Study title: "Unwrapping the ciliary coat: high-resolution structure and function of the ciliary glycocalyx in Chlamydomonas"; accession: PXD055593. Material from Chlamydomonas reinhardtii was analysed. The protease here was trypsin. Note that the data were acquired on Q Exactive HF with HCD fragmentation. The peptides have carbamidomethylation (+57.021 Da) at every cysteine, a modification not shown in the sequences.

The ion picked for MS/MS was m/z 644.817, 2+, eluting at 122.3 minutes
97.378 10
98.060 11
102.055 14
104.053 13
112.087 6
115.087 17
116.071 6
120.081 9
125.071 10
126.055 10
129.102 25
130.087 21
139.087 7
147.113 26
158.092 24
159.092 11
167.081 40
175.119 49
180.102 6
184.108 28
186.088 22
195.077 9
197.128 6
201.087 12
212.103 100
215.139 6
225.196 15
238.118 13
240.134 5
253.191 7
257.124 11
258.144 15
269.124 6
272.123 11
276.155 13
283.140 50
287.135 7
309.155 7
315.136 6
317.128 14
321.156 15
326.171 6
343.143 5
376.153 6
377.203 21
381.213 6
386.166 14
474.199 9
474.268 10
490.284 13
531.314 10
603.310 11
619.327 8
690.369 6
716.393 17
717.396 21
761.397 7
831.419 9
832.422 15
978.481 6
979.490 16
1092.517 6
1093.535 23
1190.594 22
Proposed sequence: PNAMNAAEITEK (99%)
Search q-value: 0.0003; Organism: Chlamydomonas reinhardtii; Observed mass: 1287.619 Da
Annotated peaks:
97.378 10 unknown
98.060 11 unknown
102.055 14 immonium E
104.053 13 immonium M
112.087 6 unknown
115.087 17 unknown
116.071 6 unknown
120.081 9 unknown
125.071 10 unknown
126.055 10 unknown
129.102 25 y(1)-H2O
130.087 21 y(1)-NH3
139.087 7 unknown
147.113 26 y(1)
158.092 24 unknown
159.092 11 unknown
167.081 40 unknown
175.119 49 unknown
180.102 6 unknown
184.108 28 a(2)
186.088 22 unknown
195.077 9 b(2)-NH3
197.128 6 unknown
201.087 12 unknown
212.103 100 b(2)
215.139 6 unknown
225.196 15 unknown
238.118 13 unknown
240.134 5 unknown
253.191 7 unknown
257.124 11 internal-NAA
258.144 15 y(2)-H2O
269.124 6 unknown
272.123 11 internal-AAE
276.155 13 y(2)
283.140 50 b(3)
287.135 7 unknown
309.155 7 unknown
315.136 6 unknown
317.128 14 internal-NAM
321.156 15 unknown
326.171 6 unknown
343.143 5 unknown
376.153 6 unknown
377.203 21 y(3)
381.213 6 unknown
386.166 14 internal-NAAE
474.199 9 unknown
474.268 10 unknown
490.284 13 y(4)
531.314 10 unknown
603.310 11 unknown
619.327 8 y(5)
690.369 6 y(6)
716.393 17 unknown
717.396 21 unknown
761.397 7 y(7)
831.419 9 unknown
832.422 15 unknown
978.481 6 unknown
979.490 16 unknown
1092.517 6 unknown
1093.535 23 unknown
1190.594 22 unknown